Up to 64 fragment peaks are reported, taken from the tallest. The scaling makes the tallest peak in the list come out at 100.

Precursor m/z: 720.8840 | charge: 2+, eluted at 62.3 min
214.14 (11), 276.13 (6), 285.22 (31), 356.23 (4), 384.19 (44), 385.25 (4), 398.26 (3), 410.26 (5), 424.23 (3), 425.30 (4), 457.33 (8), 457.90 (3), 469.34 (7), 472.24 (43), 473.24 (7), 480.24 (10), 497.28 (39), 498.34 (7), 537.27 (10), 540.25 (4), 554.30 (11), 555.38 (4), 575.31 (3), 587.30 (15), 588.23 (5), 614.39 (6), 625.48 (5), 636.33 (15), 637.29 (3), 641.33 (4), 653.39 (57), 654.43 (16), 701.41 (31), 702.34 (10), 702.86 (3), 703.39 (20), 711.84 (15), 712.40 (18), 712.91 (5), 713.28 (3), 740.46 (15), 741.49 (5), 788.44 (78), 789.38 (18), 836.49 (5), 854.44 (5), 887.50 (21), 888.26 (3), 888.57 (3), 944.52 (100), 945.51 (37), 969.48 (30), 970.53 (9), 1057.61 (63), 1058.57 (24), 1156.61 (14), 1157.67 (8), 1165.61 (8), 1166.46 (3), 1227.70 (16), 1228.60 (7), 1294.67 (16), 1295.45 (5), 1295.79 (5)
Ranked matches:
* NVAVIGVSNDPVEK: secure
Mods: none
Elemental formula: C62H105N17O22
Theoretical neutral mass: 1439.7620 Da
Error: -5.9 ppm
Share of listed intensity explained: 90%
Protein: Alkyl hydroperoxide reductase subunit C/ Thiol specific antioxidant domain-containing protein (AB1Y20_014076, A0AB34IIB0)
Residues: 40-53
Precursor neutral mass: 1439.753 Da
Stretches of unproven order: N1-V2, P11-V12
Fragment matches:
mz,ion
276.13,y2
472.24,y4
587.30,y5
701.41,y6
788.44,y7
887.50,y8
944.52,y9
1057.61,y10
1156.61,y11
1227.70,y12
614.39,y12^2+
214.14,b2
285.22,b3
384.19,b4
497.28,b5
554.30,b6
653.39,b7
740.46,b8
854.44,b9
969.48,b10
1165.61,b12
1294.67,b13
480.24,b5-NH3
537.27,b6-NH3
636.33,b7-NH3
836.49,b9-H2O
356.23,a4
469.34,a5
625.48,a7
711.84,precursor-H2O^2+
385.25,b4 isotope
473.24,y4 isotope
498.34,b5 isotope
555.38,b6 isotope
588.23,y5 isotope
637.29,b7-NH3 isotope
654.43,b7 isotope
702.34,y6 isotope
741.49,b8 isotope
789.38,y7 isotope
945.51,y9 isotope
970.53,b10 isotope
1058.57,y10 isotope
1157.67,y11 isotope
1166.46,b12 isotope
1228.60,y12 isotope

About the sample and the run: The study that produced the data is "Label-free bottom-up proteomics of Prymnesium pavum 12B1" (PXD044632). Sample origin: Prymnesium parvum. Enzyme: trypsin. Setup: Orbitrap Fusion, CID. Expect fragment mass errors of up to 0.5 m/z.